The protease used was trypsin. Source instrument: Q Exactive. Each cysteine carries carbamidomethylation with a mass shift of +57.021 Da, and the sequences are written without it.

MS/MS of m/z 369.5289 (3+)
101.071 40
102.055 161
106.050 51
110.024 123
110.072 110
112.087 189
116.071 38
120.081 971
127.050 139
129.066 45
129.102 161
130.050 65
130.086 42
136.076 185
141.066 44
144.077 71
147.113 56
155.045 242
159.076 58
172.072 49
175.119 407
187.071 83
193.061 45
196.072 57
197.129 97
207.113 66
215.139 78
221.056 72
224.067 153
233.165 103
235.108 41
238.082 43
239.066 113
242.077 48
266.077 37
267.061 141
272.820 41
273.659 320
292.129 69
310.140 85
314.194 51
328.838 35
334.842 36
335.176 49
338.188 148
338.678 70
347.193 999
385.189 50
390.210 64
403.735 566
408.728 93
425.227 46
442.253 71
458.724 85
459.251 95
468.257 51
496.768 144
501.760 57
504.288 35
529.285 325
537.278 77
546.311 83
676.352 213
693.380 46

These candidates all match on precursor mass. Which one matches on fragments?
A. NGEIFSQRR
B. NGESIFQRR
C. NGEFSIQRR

Candidate A.

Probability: 99%
Peak labels: 101.071 [imm. Q] | 102.055 [imm. E] | 112.087 [imm. R-17] | 120.081 [imm. F] | 144.077 [a2] | 155.045 [b2-17] | 159.076 [internal GE-28] | 172.072 [b2] | 175.119 [y1] | 187.071 [internal GE] | 207.113 [internal FS-28] | 235.108 [internal FS] | 273.659 [y4(2+)] | 314.194 [y2-17] | 338.188 [y5-18(2+)] | 338.678 [y5-17(2+)] | 347.193 [y5(2+)] | 403.735 [y6(2+)] | 442.253 [y3-17] | 459.251 [y7-18(2+)] | 468.257 [y7(2+)] | 496.768 [y8(2+)] | 529.285 [y4-17] | 546.311 [y4] | 676.352 [y5-17] | 693.380 [y5]